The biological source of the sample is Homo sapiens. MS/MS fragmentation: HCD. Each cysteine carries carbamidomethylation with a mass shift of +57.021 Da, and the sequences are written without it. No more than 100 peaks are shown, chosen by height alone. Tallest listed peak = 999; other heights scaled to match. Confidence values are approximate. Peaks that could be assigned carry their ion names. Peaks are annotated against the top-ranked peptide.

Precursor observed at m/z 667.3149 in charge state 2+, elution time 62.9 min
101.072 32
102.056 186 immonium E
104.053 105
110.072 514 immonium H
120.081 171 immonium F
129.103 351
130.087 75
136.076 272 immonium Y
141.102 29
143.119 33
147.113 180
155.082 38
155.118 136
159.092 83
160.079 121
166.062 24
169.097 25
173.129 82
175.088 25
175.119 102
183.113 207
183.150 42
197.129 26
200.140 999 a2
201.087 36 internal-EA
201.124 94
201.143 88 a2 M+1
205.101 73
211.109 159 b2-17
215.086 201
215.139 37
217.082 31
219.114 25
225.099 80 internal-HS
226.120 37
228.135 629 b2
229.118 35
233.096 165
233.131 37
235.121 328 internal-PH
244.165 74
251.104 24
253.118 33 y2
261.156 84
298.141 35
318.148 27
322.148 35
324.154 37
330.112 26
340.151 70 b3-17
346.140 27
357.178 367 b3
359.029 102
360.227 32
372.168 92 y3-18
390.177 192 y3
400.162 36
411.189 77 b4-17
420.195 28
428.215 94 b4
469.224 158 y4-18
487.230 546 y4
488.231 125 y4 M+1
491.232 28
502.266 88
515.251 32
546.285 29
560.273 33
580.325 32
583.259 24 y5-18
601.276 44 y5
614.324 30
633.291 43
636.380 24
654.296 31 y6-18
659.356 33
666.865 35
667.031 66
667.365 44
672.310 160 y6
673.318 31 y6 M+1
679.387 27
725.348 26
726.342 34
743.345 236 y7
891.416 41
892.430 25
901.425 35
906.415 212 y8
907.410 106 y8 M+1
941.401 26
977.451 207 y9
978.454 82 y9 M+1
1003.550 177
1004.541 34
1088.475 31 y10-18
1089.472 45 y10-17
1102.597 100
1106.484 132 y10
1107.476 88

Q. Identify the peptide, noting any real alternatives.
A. NLEAYAANPHSF
Reliability: very strong